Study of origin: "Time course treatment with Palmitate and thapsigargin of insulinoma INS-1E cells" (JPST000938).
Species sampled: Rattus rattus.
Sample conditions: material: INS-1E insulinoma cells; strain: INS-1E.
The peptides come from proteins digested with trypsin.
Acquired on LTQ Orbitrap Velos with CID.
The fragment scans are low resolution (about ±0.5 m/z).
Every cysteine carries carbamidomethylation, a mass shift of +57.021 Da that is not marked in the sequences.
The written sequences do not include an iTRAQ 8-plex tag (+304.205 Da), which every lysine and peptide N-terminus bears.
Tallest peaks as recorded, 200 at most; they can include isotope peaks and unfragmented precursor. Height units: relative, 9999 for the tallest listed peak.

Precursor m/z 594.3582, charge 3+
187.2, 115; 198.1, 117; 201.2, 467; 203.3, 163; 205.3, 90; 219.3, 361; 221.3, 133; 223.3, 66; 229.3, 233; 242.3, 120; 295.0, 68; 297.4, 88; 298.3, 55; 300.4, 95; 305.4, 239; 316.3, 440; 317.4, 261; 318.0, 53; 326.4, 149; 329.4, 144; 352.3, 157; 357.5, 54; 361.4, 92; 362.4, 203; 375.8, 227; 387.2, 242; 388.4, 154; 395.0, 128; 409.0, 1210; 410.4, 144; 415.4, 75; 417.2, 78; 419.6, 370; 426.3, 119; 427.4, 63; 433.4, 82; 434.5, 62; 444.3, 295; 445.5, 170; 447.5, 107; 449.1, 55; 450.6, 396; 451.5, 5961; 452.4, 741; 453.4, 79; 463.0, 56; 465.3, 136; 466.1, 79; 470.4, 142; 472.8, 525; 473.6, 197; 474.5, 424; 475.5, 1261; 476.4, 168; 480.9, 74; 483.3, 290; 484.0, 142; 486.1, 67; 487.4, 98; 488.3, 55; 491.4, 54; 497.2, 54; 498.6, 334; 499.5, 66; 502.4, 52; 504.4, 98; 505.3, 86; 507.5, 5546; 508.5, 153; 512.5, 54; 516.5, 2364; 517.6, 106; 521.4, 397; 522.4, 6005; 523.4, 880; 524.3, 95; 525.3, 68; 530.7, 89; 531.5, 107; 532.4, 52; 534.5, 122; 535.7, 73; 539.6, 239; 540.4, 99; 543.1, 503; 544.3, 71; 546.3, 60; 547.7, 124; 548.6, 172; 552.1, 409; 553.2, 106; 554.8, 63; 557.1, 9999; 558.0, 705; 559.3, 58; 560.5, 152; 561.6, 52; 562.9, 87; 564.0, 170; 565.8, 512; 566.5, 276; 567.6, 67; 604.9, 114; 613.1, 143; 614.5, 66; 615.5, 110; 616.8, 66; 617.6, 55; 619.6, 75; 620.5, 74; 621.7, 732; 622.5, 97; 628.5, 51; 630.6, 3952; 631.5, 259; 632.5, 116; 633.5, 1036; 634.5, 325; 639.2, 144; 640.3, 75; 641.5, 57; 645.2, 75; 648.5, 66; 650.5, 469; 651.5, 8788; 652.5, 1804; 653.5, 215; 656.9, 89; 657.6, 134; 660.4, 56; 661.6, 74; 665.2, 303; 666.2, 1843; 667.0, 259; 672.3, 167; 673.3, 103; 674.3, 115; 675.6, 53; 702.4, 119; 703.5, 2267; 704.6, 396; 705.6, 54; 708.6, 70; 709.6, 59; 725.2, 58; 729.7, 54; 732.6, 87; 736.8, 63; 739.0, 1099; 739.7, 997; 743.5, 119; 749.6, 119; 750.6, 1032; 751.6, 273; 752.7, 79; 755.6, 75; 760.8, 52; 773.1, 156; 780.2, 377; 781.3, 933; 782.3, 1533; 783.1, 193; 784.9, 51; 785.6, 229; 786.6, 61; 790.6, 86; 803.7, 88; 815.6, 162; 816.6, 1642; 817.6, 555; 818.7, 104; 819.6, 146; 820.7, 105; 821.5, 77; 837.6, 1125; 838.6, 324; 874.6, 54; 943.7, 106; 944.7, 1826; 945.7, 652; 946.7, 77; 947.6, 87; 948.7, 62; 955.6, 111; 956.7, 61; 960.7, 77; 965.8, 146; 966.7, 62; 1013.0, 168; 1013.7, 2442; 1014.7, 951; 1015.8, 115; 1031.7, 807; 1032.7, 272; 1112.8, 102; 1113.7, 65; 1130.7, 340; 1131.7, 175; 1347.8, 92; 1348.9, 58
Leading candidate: GILDIQSVEAK
Match probability: 99%
Modified residues: only the fixed ones
Chemical formula: C65[13C]14H137N19[15N]2O24
Monoisotopic mass: 1780.0556 Da
Precursor error: -1.6 ppm
Intensity explained: 72%
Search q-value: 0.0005
Source protein: Small VCP/p97-interacting protein (Svip, P0C0A9)
Residues whose order the peaks leave open: L3-D4
Fragment ions: b1 362.4; y4^2 375.8; b5^2 409.0; y5^2 419.6; y1 451.5; y1 M+1 452.4; y6-18^2 474.5; b2 475.5; b2 M+1 476.4; y6^2 483.3; b7-18^2 507.5; b7^2 516.5; y2 522.4; y2 M+1 523.4; b8-18^2 557.1; b9^2 630.6; y3-18 633.5; y3 651.5; y3 M+1 652.5; b10^2 666.2; b4 703.5; b4 M+1 704.6; y4 750.6; y4 M+1 751.6; b5 816.6; b5 M+1 817.6; y5 837.6; y5 M+1 838.6; b6 944.7; b6 M+1 945.7; b7-18 1013.7; b7-18 M+1 1014.7; b7 1031.7; b7 M+1 1032.7; b8 1130.7; b8 M+1 1131.7